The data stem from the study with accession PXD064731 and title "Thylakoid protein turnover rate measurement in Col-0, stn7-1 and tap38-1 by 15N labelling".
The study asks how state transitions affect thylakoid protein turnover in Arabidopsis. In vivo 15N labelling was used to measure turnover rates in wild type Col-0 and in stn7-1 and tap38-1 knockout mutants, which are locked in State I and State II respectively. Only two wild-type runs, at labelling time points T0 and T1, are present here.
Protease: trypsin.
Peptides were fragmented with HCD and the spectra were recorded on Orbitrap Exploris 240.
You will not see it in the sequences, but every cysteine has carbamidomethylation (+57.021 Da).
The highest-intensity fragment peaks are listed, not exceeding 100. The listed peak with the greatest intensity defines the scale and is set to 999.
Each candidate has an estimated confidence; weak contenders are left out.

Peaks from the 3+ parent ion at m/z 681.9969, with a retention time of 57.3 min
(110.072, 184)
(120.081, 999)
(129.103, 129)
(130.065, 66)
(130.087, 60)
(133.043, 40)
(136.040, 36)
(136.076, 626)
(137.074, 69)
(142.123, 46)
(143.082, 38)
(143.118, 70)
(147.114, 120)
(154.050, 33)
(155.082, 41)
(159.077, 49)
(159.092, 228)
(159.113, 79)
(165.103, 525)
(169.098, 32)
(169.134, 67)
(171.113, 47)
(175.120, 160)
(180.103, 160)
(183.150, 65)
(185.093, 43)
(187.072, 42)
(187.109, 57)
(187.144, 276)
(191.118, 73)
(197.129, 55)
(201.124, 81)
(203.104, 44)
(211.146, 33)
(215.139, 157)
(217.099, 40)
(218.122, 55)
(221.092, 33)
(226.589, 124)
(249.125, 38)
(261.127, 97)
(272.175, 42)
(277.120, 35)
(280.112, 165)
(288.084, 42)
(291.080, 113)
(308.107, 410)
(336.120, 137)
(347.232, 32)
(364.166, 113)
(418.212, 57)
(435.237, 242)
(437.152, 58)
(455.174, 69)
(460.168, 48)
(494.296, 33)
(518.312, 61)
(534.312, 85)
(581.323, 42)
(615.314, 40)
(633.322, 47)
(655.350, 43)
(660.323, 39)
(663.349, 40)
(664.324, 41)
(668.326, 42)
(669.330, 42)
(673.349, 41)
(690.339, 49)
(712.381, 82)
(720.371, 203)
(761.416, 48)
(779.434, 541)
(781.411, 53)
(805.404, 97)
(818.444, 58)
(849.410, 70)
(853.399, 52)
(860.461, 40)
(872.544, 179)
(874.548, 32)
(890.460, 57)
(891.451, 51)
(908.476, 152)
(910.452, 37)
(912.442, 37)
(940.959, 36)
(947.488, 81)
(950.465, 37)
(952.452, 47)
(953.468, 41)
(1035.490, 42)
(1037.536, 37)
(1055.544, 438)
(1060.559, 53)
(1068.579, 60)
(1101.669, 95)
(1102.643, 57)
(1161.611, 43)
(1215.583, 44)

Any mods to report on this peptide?
No.

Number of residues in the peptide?
17 residues.

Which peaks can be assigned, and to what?
175.120 -> y1+ | 690.339 -> y6+ | 818.444 -> y7+ | 947.488 -> y8+ | 1060.559 -> y9+ | 1161.611 -> y10+ | 805.404 -> y13++ | 912.442 -> y15++ | 940.959 -> y16++ | 221.092 -> b2+ | 336.120 -> b3+ | 165.103 -> y3-H2O++ | 120.081 -> F immonium | 136.076 -> Y immonium | 159.092 -> W immonium

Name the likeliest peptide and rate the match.
YGDVWDFTIEKDDIATR (confidence 99%)
Further peaks fit a co-eluting peptide: FCFEPTSFTVK (2+, m/z 681.83): 147.114 -> y1+ | 308.107 -> b2+ | 347.232 -> y3+ | 455.174 -> b3+ | 494.296 -> y4+ | 779.434 -> y7+ | 908.476 -> y8+ | 1055.544 -> y9+